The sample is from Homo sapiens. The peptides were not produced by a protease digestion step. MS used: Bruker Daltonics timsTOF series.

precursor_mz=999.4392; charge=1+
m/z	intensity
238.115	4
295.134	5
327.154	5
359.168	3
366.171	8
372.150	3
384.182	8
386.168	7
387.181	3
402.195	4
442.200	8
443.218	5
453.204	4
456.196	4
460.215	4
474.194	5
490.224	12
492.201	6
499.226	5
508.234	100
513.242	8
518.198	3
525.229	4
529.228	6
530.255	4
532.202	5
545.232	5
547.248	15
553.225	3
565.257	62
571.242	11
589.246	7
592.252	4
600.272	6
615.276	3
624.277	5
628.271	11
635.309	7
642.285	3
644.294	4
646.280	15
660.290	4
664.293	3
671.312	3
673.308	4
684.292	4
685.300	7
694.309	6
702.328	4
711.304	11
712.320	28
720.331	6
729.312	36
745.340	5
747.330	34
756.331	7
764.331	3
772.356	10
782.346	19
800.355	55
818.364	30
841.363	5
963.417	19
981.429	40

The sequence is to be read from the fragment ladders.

The precursor at m/z 999.4392, charge 1+, has a neutral mass of 998.432 Da.

y ladder, starting at 19.018 for water plus a proton, read from the C-terminus:
y(n) 508.234: +489.216 = residues not identified by this step
y(n) 565.257: +57.023 = G
y(n) 712.320: +147.063 = F
y(n) 841.363: +129.043 = E
What is left from the last y ion to MH+: 158.08 = perhaps A + S, or G + T (order unknown)

b ions, from the N-terminus, starting at a proton (1.007):
b(n) 492.201: +491.194 = residues not identified by this step
b(n) 589.246: +97.045 = P
b(n) 646.280: +57.034 = G
b(n) 747.330: +101.050 = T
b(n) 818.364: +71.034 = A
Taking water and the last b ion from MH+ leaves 163.06 = Y

Putting the steps together: <gap 158.08>EFGPGTAY. This is not a full sequence.

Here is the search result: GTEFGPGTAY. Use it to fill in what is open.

GT weighs 158.069, for the gap of 158.08.
Calculated mass 998.435 Da; observed 998.432 Da.

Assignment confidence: 99%
Explained peaks: {"359.168": "internal FGPG", "474.194": "b5-H2O", "490.224": "y5-H2O", "492.201": "b5", "508.234": "y5", "547.248": "y6-H2O", "565.257": "y6", "571.242": "b6-H2O", "589.246": "b6", "628.271": "b7-H2O", "646.280": "b7", "694.309": "y7-H2O", "712.320": "y7", "729.312": "b8-H2O", "747.330": "b8", "800.355": "b9-H2O", "818.364": "b9", "841.363": "y8", "981.429": "p-H2O"}